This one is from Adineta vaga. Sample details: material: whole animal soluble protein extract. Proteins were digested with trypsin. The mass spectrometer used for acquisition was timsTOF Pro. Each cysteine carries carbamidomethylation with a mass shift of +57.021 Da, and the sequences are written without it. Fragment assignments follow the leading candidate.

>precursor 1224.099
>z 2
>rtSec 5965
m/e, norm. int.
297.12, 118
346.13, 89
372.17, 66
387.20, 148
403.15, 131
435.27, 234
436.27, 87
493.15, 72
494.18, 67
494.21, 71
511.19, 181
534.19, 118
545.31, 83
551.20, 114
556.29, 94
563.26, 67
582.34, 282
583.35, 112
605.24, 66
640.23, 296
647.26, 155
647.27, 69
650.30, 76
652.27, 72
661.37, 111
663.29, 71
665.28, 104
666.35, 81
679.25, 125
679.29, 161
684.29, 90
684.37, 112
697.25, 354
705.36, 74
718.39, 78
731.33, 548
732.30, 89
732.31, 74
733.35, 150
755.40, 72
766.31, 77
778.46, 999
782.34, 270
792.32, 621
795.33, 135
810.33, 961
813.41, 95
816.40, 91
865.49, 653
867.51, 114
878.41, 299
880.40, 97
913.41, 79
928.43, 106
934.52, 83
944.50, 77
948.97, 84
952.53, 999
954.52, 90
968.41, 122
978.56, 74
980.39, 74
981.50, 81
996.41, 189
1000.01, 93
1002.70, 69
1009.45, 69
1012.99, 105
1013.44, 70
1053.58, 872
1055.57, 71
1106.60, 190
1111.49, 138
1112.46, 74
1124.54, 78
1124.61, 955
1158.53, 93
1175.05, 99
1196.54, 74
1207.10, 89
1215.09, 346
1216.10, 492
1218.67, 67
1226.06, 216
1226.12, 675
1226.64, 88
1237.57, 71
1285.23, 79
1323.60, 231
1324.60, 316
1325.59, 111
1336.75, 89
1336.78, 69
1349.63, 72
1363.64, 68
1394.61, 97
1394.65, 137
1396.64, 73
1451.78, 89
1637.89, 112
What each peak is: 435.27: y3 +FIR, 582.34: y4 +F, 778.46: y6 +PV, 865.49: y7 +S, 952.53: y8 +S, 1053.58: y9 +T, 1124.61: y10 +A, 1336.75: y12 +LV, 1451.78: y13 +D, 1637.89: y14 +W, 511.19: b4, 640.23: b5 +E, 697.25: b6 +G, 810.33: b7 +I, 996.41: b8 +W, 1323.60: b11 +DLV, 1394.61: b12 +A, 934.52: y8-18, 1106.60: y10-18, 679.25: b6-18, 792.32: b7-18, 782.34: a7, 1215.09: parent-18^2, 1324.60: b11 M+1
First choice: MYTDEGIWDLVATSSPVFFIR - 0.99
Modified residues: none
Monoisotopic mass: 2446.1879 Da
Backbone bonds with an ion: 13 of 20
Order not shown by the fragments: M1-D4, L10-V11, P16-V17, F19-R21